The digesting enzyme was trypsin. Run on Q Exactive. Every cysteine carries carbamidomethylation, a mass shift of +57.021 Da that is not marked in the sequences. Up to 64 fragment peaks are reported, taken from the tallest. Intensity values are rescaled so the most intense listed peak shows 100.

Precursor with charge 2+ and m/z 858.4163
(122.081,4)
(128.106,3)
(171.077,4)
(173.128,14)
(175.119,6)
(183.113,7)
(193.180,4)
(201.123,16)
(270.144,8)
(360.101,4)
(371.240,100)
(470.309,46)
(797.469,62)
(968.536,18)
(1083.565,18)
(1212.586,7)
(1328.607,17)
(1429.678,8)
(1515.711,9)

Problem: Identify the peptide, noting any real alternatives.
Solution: VTSTDEDGNPMVVPVR
Probability correct: 0.99

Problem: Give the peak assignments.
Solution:
173.128 → a2
175.119 → y1
183.113 → b2-H2O
201.123 → b2
270.144 → b3-H2O
360.101 → DED internal
371.240 → y3
470.309 → y4
797.469 → y7
968.536 → y9
1083.565 → y10
1515.711 → y14